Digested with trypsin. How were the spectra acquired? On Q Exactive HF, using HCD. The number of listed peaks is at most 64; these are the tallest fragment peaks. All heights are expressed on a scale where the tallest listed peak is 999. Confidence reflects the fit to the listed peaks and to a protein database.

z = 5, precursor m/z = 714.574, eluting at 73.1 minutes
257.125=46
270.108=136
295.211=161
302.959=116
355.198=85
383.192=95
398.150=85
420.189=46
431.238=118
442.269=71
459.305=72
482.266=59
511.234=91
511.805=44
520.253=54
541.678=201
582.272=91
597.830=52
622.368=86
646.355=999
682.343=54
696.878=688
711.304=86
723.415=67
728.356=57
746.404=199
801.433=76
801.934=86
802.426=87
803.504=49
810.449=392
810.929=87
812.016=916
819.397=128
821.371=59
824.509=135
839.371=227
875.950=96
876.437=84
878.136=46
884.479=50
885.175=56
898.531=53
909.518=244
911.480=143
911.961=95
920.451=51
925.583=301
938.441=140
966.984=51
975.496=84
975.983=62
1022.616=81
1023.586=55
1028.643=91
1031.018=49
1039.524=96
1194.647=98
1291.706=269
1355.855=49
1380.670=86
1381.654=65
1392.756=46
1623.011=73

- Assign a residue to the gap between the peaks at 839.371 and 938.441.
  Gap of 99.070 observed, consistent with residue mass 99.068 for valine (V).

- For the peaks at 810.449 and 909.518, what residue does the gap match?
  The residue matching the gap of 99.069 is valine (V), residue mass 99.068.

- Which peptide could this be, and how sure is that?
  #1 EMHLAEQVTNNLKELAQQVTPGDIVSTYGVRK - secure

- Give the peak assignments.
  {"y12 2+": 646.355, "y13 2+": 696.878, "y7": 810.449, "y12": 1291.706, "y8": 909.518, "b7": 839.371, "y14 2+": 746.404, "b8": 938.441, "internal PGD": 270.108, "b14 2+": 819.397, "y12 3+": 431.238, "y11": 1194.647, "b18 2+": 1039.524, "b15 2+": 875.950, "internal PGDI": 383.192, "b5": 582.272, "b4": 511.234, "b12": 1380.670, "y15-NH3 2+": 801.934, "b6": 711.304, "y5": 622.368, "b3": 398.150, "internal VTPG": 355.198, "b17 2+": 975.496, "y9": 1022.616, "y15-H2O 2+": 801.433, "y4": 459.305, "internal KELA": 442.269, "y6": 723.415, "b7-H2O": 821.371, "internal PGDIV": 482.266, "b9 2+": 520.253, "y11 2+": 597.830, "b17-NH3 2+": 966.984, "b18-NH3 2+": 1031.018, "y13": 1392.756, "b7 2+": 420.189, "internal QQ": 257.125, "y9 2+": 511.805}

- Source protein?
  Bromodomain-containing protein 7 (BRD7, Q9NPI1), residues 582 to 613.

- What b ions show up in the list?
  b3, b4, b5, b6, b7, b8, b9, b12, b14, b15, b17 and b18.